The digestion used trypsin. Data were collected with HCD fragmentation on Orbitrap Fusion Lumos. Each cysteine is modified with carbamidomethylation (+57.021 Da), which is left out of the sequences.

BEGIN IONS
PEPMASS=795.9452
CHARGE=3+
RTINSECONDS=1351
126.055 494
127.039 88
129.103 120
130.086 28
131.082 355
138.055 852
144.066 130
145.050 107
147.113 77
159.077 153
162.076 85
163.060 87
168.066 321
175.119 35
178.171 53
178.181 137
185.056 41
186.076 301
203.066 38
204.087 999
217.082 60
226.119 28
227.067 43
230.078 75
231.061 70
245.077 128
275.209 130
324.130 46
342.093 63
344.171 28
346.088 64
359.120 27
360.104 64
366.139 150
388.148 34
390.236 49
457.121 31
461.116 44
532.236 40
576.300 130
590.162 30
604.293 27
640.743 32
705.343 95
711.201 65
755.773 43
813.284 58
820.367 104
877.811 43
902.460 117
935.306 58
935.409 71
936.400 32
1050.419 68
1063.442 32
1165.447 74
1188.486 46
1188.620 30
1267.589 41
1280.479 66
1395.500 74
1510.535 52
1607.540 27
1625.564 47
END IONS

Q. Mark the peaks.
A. 147.113 -> y1 +K | 275.209 -> y2 +K | 390.236 -> y3 +D | 576.300 -> y5 +GE | 705.343 -> y6 +Q[+0.9840] | 820.367 -> y7 +D | 1050.419 -> y9 +DD | 1165.447 -> y10 +D | 1280.479 -> y11 +D | 640.743 -> y11^2+ | 1395.500 -> y12 +D | 1510.535 -> y13 +D | 755.773 -> y13^2+ | 1625.564 -> y14 +D | 813.284 -> y14^2+ | 877.811 -> y15^2+ +E | 159.077 -> b2 +SA | 388.148 -> b4 +ND | 129.103 -> y1-H2O | 130.086 -> y1-NH3 | 344.171 -> y6-H2O^2+ | 1607.540 -> y14-H2O | 131.082 -> a2 | 342.093 -> internal DED-H2O | 346.088 -> internal DDD | 359.120 -> internal NDE | 360.104 -> internal DED | 461.116 -> internal DDDD

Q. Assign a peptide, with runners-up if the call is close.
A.
- SANDEDEDDDDDDDDQ[+0.9840]GEDKK, 99%

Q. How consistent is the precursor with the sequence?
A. Using the theoretical m/z of 795.9409, one obtains an error of +5.4 ppm.

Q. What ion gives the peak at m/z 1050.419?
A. m/z 1050.419 is y9: the last 9 residues (DDDQGEDKK), charge 1+.

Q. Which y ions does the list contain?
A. y1, y2, y3, y5, y6, y7, y9, y10, y11, y12, y13, y14 and y15.

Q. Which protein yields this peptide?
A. Family with sequence similarity 171, member A1 (Fam171a1, A2ATK9, Mus musculus), residues 855 to 875.